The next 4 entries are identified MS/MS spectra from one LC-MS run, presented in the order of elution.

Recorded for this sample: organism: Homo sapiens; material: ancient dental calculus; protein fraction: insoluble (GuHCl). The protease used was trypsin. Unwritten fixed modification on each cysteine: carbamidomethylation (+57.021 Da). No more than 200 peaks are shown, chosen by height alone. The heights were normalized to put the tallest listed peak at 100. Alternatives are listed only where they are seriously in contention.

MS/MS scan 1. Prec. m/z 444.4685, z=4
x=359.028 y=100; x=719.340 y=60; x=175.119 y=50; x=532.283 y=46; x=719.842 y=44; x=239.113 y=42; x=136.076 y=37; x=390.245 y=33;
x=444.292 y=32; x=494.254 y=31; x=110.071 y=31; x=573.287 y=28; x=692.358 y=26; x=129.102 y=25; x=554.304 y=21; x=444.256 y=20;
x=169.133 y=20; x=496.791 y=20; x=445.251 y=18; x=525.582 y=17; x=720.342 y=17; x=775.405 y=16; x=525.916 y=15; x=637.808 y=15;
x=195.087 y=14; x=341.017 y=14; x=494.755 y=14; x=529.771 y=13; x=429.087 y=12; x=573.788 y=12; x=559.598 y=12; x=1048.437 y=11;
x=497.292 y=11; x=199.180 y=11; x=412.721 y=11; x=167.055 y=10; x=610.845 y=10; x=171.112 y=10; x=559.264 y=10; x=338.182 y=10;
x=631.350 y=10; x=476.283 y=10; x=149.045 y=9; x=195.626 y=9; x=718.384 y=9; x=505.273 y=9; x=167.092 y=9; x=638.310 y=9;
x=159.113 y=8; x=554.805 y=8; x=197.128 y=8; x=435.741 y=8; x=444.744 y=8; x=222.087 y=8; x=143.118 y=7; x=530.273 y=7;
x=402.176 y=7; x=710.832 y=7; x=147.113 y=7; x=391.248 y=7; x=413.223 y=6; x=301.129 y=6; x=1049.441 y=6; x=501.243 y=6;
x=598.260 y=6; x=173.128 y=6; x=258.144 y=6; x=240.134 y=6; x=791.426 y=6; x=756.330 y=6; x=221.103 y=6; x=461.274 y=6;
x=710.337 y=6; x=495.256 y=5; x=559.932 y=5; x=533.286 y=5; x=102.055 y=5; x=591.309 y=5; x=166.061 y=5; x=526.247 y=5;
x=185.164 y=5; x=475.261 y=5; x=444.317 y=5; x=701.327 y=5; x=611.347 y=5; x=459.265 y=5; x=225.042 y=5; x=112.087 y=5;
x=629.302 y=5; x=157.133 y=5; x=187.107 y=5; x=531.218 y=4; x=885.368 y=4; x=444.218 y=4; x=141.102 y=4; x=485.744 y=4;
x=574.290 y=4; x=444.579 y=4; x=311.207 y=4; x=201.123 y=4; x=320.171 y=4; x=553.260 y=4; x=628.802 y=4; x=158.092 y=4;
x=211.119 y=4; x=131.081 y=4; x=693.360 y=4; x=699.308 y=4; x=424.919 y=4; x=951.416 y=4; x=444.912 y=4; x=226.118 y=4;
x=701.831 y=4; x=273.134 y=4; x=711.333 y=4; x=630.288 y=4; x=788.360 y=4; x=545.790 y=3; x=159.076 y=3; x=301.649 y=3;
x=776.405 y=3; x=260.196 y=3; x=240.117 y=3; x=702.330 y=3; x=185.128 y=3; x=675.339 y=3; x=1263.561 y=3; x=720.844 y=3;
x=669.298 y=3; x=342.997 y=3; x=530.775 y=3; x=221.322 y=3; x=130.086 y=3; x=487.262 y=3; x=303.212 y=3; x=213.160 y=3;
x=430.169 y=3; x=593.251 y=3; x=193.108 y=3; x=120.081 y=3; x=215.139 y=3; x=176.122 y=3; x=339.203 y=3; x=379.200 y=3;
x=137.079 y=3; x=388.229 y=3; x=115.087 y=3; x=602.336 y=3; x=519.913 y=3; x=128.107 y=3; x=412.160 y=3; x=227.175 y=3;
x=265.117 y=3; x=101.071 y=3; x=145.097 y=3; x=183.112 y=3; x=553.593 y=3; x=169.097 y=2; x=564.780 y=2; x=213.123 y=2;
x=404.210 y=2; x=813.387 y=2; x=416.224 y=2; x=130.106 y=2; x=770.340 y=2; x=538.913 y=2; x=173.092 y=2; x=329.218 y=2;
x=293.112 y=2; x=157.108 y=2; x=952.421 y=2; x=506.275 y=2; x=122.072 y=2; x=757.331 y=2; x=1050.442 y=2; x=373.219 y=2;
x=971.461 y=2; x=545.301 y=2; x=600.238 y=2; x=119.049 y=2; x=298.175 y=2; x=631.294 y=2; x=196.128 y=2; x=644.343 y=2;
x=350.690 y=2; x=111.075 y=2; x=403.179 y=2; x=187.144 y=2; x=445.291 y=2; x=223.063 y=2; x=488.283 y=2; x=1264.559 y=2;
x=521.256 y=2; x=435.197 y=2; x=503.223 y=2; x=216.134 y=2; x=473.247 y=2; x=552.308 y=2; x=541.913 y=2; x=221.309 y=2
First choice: VTHYESAYYRDSKR, probability 99%
Mods: none | Mass error: +0.8 ppm | Cleavages seen: 12 of 13
Ion assignments: 102.055 imm. E; 110.071 imm. H; 111.075 imm. H iso1; 112.087 imm. R-NH3; 136.076 imm. Y; 137.079 imm. Y iso1; 157.108 y1-H2O; 158.092 y1-NH3; 169.097 y4+++; 173.128 a2; 175.119 y1; 176.122 y1 iso1; 183.112 b2-H2O; 195.626 y3++; 196.128 y3++ iso1; 201.123 b2; 303.212 y2; 320.171 b3-H2O; 338.182 b3; 373.219 y3-NH3; 390.245 y3; 391.248 y3 iso1; 402.176 THY internal; 403.179 THY internal iso1; 404.210 y6-NH3++; 412.160 HYE-H2O internal; 412.721 y6++; 413.223 y6++ iso1; 430.169 HYE internal; 435.197 YRD internal; 473.247 a4; 485.744 y7-NH3++; 487.262 y4-H2O; 494.254 y7++; 494.755 y7++ iso1; 495.256 y7++ iso2; 501.243 b4; 505.273 y4; 506.275 y4 iso1; 521.256 y8-NH3++; 525.582 y12+++; 525.916 y12+++ iso1; 526.247 y12+++ iso2; 529.771 y8++; 530.273 y8++ iso1; 530.775 y8++ iso2; 531.218 THYE internal; 559.264 y13+++; 559.598 y13+++ iso1; 559.932 y13+++ iso2; 564.780 y9-NH3++; 573.287 y9++; 573.788 y9++ iso1; 574.290 y9++ iso2; 598.260 YYRD internal; 628.802 y10-H2O++; 629.302 y10-H2O++ iso1; 630.288 b5; 631.294 b5 iso1; 637.808 y10++; 638.310 y10++ iso1; 644.343 y5-NH3; 699.308 b6-H2O; 710.337 y11-H2O++; 710.832 y11-NH3++; 711.333 y11-NH3++ iso1; 719.340 y11++; 719.842 y11++ iso1; 720.342 y11++ iso2; 720.844 y11++ iso3; 770.340 b7-H2O; 788.360 b7; 951.416 b8; 952.421 b8 iso1

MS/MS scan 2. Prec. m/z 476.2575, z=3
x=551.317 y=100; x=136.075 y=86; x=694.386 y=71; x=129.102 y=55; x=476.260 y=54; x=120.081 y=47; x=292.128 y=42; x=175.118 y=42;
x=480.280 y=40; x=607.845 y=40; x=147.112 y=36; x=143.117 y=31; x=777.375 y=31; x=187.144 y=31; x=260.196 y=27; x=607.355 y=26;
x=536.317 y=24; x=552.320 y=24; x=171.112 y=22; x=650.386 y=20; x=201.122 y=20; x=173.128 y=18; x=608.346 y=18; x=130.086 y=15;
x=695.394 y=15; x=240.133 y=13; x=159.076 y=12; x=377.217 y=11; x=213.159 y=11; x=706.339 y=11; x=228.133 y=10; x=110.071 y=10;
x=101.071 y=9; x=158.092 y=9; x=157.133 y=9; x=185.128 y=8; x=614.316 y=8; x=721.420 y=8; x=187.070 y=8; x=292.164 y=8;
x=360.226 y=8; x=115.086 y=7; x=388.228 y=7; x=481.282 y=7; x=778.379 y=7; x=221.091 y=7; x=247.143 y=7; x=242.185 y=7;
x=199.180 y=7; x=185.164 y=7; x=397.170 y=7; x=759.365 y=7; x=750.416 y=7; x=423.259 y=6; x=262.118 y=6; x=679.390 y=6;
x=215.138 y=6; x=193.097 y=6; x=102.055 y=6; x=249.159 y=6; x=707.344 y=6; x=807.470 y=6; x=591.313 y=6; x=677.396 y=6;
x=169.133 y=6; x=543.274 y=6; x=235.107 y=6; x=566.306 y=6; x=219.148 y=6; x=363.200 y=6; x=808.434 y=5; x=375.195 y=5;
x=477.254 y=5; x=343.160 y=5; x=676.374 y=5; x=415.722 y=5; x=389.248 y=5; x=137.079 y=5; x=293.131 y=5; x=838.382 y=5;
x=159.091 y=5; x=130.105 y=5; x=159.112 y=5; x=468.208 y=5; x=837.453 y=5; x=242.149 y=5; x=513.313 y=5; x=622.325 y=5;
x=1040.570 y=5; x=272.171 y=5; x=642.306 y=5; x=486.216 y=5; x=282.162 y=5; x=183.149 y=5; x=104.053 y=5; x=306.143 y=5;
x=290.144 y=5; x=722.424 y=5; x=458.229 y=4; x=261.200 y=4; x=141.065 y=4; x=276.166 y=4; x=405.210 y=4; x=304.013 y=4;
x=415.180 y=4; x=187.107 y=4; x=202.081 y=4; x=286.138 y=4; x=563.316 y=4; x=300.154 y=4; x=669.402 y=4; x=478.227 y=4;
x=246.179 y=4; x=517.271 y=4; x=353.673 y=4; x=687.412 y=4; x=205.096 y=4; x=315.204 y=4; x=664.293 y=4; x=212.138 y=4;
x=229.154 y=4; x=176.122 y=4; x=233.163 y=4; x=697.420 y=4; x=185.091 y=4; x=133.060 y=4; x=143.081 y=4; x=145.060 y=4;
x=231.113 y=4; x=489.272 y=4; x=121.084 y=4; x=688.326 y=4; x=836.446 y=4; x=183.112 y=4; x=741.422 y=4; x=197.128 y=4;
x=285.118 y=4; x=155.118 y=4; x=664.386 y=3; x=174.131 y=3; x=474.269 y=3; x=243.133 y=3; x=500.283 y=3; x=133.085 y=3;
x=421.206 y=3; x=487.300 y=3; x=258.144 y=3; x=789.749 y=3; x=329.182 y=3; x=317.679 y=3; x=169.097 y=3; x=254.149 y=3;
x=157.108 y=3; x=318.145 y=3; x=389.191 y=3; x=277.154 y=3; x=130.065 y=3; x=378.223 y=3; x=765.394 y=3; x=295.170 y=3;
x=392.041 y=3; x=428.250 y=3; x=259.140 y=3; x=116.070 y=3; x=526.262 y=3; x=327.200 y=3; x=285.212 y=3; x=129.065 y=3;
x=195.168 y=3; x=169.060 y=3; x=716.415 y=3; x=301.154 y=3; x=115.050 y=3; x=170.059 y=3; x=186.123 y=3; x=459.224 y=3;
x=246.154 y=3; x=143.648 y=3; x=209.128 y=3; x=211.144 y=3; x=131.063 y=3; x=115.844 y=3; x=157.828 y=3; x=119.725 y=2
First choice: YKEGLDAVAGYIK, probability 99%
Mods: none | Mass error: +0.2 ppm | Cleavages seen: 11 of 12
Ion assignments: 102.055 imm. E; 129.102 y1-H2O; 130.086 y1-NH3; 130.105 y1-H2O iso1; 136.075 imm. Y; 137.079 imm. Y iso1; 147.112 y1; 228.133 VAG internal; 242.149 AVA internal; 242.185 y2-H2O; 260.196 y2; 261.200 y2 iso1; 286.138 GLD internal; 292.128 AGY internal; 292.164 b2; 293.131 AGY internal iso1; 300.154 EGL internal; 353.673 b6++; 389.191 b7++; 405.210 AGYI internal; 415.180 EGLD internal; 421.206 b3; 423.259 y3; 428.250 KEGL internal; 478.227 b4; 480.280 y4; 481.282 y4 iso1; 551.317 y5; 552.320 y5 iso1; 563.316 a5; 591.313 b5; 650.386 y6; 688.326 b6-H2O; 706.339 b6; 707.344 b6 iso1; 721.420 y7; 722.424 y7 iso1; 759.365 b7-H2O; 777.375 b7; 778.379 b7 iso1; 836.446 y8

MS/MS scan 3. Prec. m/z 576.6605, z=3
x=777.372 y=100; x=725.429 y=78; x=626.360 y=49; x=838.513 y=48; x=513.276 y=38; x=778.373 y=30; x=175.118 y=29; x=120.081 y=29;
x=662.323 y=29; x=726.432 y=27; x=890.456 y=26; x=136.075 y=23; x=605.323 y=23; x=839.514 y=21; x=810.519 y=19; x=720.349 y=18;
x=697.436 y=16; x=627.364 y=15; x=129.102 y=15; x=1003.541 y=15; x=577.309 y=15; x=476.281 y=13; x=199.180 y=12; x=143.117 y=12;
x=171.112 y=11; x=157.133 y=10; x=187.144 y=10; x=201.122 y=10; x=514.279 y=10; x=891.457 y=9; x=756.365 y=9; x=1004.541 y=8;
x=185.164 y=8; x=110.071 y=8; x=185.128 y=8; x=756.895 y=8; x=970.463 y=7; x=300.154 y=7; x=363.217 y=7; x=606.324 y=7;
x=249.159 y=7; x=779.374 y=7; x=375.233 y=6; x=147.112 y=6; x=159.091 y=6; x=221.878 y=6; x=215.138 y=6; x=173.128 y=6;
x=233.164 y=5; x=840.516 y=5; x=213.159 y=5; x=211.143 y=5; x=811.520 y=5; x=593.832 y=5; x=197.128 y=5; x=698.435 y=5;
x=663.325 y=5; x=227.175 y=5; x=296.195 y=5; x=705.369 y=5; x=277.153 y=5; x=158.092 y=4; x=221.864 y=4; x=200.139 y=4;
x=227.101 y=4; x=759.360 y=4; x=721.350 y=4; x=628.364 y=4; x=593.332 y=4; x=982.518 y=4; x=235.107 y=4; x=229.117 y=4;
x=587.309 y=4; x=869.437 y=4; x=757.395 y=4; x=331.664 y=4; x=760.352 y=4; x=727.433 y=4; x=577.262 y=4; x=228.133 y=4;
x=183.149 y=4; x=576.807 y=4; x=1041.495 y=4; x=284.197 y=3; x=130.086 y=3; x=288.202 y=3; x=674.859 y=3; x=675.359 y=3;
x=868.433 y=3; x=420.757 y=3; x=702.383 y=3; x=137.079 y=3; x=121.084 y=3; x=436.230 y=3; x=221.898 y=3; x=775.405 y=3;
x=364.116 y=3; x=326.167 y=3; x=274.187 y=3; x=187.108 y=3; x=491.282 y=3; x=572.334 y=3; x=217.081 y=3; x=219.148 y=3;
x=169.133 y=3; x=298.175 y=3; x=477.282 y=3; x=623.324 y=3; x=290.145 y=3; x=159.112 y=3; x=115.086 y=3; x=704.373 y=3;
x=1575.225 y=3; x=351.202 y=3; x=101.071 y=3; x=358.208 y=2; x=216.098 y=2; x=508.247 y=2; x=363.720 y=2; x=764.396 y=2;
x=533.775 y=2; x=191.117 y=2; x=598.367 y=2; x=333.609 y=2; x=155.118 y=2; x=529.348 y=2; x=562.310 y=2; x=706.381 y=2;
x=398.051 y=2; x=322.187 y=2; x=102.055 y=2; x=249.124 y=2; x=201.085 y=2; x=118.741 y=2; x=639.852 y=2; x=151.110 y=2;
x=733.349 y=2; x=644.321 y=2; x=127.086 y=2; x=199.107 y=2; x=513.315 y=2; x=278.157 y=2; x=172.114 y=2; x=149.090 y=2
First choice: RGIADLVLLGDETTVR, probability 99%
Mods: none | Mass error: +1.1 ppm | Cleavages seen: 11 of 15
Ion assignments: 102.055 imm. E; 143.117 GI-CO internal; 157.133 IA-CO internal; 158.092 y1-NH3; 171.112 GI internal; 172.114 GI internal iso1; 173.128 TV-CO internal; 175.118 y1; 185.128 IA internal; 185.164 LV-CO internal; 191.117 b4-NH3++; 199.180 LL-CO internal; 201.122 TV internal; 213.159 LV internal; 227.175 LL internal; 229.117 DL internal; 274.187 y2; 284.197 LLG internal; 300.154 IAD internal; 358.208 y3-NH3; 363.217 b7++; 363.720 b7++ iso1; 375.233 y3; 476.281 y4; 477.282 y4 iso1; 513.276 b5; 514.279 b5 iso1; 587.309 y5-H2O; 598.367 a6; 605.323 y5; 606.324 y5 iso1; 626.360 b6; 627.364 b6 iso1; 628.364 b6 iso2; 697.436 a7; 698.435 a7 iso1; 720.349 y6; 721.350 y6 iso1; 725.429 b7; 726.432 b7 iso1; 727.433 b7 iso2; 759.360 y7-H2O; 777.372 y7; 778.373 y7 iso1; 779.374 y7 iso2; 810.519 a8; 811.520 a8 iso1; 838.513 b8; 839.514 b8 iso1; 840.516 b8 iso2; 890.456 y8; 891.457 y8 iso1; 1003.541 y9; 1004.541 y9 iso1

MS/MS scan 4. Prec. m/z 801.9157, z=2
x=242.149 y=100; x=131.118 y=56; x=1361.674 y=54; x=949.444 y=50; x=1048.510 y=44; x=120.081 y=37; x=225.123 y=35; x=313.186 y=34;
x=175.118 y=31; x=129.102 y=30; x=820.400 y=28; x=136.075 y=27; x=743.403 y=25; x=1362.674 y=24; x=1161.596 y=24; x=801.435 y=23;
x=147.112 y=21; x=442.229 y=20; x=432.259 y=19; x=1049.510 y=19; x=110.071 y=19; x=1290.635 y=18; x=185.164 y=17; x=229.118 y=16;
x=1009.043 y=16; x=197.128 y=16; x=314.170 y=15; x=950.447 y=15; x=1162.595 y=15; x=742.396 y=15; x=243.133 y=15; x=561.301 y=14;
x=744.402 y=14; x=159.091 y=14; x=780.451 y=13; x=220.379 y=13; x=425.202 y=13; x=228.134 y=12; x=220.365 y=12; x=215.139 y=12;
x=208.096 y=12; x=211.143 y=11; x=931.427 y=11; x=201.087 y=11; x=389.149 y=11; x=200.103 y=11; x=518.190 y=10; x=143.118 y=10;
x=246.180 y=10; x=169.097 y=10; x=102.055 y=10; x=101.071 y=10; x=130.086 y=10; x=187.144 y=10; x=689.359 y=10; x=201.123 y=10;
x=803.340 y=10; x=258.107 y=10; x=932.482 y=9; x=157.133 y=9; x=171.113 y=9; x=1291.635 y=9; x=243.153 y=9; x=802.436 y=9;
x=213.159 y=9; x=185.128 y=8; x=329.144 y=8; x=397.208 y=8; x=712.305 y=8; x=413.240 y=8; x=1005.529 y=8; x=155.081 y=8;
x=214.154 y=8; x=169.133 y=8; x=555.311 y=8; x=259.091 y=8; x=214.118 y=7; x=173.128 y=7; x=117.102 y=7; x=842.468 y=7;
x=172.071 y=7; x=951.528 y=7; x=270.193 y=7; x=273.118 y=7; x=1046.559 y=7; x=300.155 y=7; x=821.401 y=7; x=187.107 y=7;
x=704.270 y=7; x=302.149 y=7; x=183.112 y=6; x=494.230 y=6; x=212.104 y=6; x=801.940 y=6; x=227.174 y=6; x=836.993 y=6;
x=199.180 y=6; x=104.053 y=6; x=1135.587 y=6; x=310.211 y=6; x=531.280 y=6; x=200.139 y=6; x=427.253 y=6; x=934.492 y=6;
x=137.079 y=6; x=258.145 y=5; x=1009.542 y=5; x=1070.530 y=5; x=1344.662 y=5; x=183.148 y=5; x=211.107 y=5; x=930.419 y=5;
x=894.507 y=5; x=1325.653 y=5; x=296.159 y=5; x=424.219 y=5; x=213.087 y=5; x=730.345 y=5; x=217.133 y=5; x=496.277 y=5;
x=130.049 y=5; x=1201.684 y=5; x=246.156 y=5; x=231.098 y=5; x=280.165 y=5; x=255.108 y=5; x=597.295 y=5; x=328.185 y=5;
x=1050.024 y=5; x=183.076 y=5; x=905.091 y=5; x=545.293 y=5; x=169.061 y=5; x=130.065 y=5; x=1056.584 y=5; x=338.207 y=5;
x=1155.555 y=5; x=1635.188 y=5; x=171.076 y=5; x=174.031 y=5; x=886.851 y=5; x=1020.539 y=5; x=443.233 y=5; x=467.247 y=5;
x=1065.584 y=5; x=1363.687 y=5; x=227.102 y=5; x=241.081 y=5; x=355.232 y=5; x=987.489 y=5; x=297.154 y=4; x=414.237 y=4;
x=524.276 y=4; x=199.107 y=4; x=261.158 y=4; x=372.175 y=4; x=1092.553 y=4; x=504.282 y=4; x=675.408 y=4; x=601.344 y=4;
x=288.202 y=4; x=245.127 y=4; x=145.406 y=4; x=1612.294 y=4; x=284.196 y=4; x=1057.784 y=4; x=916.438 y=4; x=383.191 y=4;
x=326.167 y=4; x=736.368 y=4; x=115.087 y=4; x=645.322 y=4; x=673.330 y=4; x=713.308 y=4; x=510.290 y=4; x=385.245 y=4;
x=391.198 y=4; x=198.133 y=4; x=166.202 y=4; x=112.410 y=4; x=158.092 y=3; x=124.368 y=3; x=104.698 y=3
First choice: LQAELVEMQEWVK, probability 99%
Mods: none | Mass error: +2.8 ppm | Cleavages seen: 11 of 12
Ion assignments: 101.071 imm. Q; 102.055 imm. E; 104.053 imm. M; 129.102 y1-H2O; 130.086 y1-NH3; 147.112 y1; 159.091 imm. W; 214.154 a2; 225.123 b2-NH3; 242.149 b2; 243.153 b2 iso1; 246.180 y2; 296.159 b3-NH3; 313.186 b3; 314.170 AEL internal; 329.144 QAE internal; 389.149 EMQ internal; 413.240 AELV internal; 414.237 a4; 424.219 b4-H2O; 425.202 b4-NH3; 432.259 y3; 442.229 b4; 443.233 b4 iso1; 518.190 EMQE internal; 555.311 b5; 561.301 y4; 689.359 y5; 736.368 y12-H2O++; 820.400 y6; 821.401 y6 iso1; 931.427 y7-H2O; 949.444 y7; 950.447 y7 iso1; 1048.510 y8; 1049.510 y8 iso1; 1161.596 y9; 1162.595 y9 iso1; 1290.635 y10; 1291.635 y10 iso1; 1361.674 y11; 1362.674 y11 iso1; 1363.687 y11 iso2